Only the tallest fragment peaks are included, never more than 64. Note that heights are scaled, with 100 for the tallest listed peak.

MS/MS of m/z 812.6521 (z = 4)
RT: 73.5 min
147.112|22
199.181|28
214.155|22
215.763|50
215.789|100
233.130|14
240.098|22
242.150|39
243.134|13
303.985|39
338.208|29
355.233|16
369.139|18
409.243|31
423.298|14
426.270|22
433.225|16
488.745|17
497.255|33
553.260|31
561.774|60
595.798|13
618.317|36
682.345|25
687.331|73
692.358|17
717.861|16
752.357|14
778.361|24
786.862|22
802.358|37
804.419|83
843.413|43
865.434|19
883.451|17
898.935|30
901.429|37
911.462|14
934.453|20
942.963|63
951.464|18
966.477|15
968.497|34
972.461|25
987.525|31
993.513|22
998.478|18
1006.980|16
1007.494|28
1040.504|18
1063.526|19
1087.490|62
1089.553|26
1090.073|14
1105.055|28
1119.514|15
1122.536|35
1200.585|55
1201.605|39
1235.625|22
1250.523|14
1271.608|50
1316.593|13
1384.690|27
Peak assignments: y1 = 147.11 | y13²⁺ = 786.86 | y14²⁺ = 843.41 | y16²⁺ = 942.96 | y17²⁺ = 1006.98 | y18²⁺ = 1063.53 | y26³⁺ = 1040.50 | b6 = 752.36 | b7 = 865.43 | b7²⁺ = 433.23 | b8 = 993.51 | b8²⁺ = 497.26 | b9 = 1122.54 | b9²⁺ = 561.77 | b10 = 1235.63 | b10²⁺ = 618.32 | b11²⁺ = 682.35 | b12²⁺ = 717.86 | b24³⁺ = 972.46 | y13-NH3²⁺ = 778.36 | y15-NH3²⁺ = 898.94 | y16-NH3²⁺ = 934.45 | y17-NH3²⁺ = 998.48 | b8-NH3²⁺ = 488.75 | b9-NH3²⁺ = 553.26
Matches:
- KLHDEEIQELQAQIQEQHVQIDM[Oxidation]DVSK (good)
Formula: C137H223N39O50S; Error: -1.0 ppm; Bonds covered: 12 of 26; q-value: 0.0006; From protein: Vimentin (VIM, P48616); Species: Bos taurus; Observed mass: 3246.579 Da

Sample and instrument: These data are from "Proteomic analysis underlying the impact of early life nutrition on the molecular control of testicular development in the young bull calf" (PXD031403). The biological material was derived from Bos taurus. Experimental condition: material: testes parenchyma. Digestion was done with trypsin. Tandem mass spectra were obtained on Q Exactive by means of HCD fragmentation.